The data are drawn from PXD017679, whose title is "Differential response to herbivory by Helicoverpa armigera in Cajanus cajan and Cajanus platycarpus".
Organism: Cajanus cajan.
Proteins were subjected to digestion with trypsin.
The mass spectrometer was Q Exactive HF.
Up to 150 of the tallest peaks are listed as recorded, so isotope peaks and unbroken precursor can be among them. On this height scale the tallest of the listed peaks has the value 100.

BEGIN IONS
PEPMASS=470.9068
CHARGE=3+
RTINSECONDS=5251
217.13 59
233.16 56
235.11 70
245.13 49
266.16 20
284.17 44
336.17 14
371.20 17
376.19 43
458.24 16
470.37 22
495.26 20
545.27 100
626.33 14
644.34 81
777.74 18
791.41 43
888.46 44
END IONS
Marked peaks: 545.27 [y5], 644.34 [y6], 217.13 [internal FP-CO], 233.16 [a2], 245.13 [internal FP], 888.46 [y8], 284.17 [y2], 376.19 [b3], 791.41 [y7], 266.16 [y2-H2O], 371.20 [y3], 458.24 [y4], 626.33 [y6-H2O]
Leading candidate: FLDFPFVSSSHK (0.99)
Formula: C68H95N15O18 | Theoretical neutral mass: 1409.6980 Da | Mass error: +0.4 ppm | Matched intensity: 80%